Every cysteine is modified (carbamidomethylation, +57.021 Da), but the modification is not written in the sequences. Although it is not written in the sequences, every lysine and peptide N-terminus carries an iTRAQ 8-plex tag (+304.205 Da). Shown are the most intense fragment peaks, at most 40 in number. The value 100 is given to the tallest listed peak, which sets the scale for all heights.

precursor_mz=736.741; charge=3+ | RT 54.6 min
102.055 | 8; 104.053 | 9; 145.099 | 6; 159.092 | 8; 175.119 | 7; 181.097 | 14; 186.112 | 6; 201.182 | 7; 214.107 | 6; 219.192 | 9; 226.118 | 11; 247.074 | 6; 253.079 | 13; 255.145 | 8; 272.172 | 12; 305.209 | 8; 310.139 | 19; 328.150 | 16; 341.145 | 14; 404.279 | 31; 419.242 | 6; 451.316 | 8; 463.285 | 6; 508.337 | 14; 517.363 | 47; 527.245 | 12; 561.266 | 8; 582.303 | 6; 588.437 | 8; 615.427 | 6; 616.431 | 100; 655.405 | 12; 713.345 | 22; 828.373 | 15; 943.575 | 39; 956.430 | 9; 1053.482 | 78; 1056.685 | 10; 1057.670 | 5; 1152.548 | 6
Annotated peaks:
mz,ion
175.119,y1
272.172,y2
419.242,y3
582.303,y4
713.345,y5
828.373,y6
956.430,y7
1053.482,y8
527.245,y8++
1152.548,y9
404.279,b1
517.363,b2
616.431,b3
943.575,b6
255.145,y2-NH3
588.437,a3
226.118,int(PQ)
247.074,int(DM)
310.139,int(PTE-H2O)
328.150,int(PTE)
341.145,int(PQD)
102.055,imm(E)
104.053,imm(M)
Putative peptide: VLVPTEIVPQDMYFPR
Match confidence: high, 99%
Formula: C96[13C]7H162N23[15N]O27S; Theoretical neutral mass: 2207.1967 Da; Intensity explained: 77%; Bonds covered: 13 of 15; Protein match: Uncharacterized protein (C7M84_022289, A0A3R7MS62); Species: Penaeus vannamei; Neutral mass: 2207.201 Da

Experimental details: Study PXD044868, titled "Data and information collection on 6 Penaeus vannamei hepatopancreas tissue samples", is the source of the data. Taxon: Penaeus vannamei. Sample details: material: hepatopancreas; treatment: white spot syndrome virus infection; time: 12 h post infection. Digestion of the proteins employed trypsin. Measurements were performed with Q Exactive HF as the instrument.